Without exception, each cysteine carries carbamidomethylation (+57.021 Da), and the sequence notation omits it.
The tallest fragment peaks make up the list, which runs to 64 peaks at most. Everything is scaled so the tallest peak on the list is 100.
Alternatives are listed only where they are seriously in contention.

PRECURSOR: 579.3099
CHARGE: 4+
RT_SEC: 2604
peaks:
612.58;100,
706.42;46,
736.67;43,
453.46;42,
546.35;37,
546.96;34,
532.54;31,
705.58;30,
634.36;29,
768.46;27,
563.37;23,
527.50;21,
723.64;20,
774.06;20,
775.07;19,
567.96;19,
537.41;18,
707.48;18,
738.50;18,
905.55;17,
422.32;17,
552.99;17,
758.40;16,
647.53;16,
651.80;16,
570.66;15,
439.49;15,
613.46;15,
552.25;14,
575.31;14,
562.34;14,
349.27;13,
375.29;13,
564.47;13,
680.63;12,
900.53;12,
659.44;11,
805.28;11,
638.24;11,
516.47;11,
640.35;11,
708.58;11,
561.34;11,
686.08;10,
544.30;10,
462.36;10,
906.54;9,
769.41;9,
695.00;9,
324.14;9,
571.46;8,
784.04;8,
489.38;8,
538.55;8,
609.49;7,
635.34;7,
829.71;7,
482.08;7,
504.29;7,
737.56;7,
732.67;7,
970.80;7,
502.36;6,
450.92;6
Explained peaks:
y3: 375.29
y8++: 450.92
b7++: 453.46
y4: 504.29
b4: 527.50
b8++: 546.35
y5: 575.31
y11++: 612.58
b5: 640.35
b10++: 651.80
y12++: 705.58
y6: 706.42
y6 M+1: 707.48
b12++: 736.67
b6: 768.46
b6 M+1: 769.41
y13++: 774.06
b13++: 805.28
y8: 900.53
b7: 905.55
b7 M+1: 906.54
b16++: 970.80
Likeliest peptide: IREQIQHWPLLGHMAEVEK [99%]
Modifications: none
Theoretical neutral mass: 2313.2052 Da
Share of listed intensity explained: 48%
Precursor neutral mass: 2313.210 Da
Residues whose order the peaks leave open: I1-Q4, P9-L10, V17-K19

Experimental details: Sample from Cutibacterium granulosum DSM 20700. Digestion was done with trypsin. The mass spectrometer used was Orbitrap Fusion Lumos, with CID as the fragmentation method. Fragment masses are of low resolution, good to about 0.5 m/z.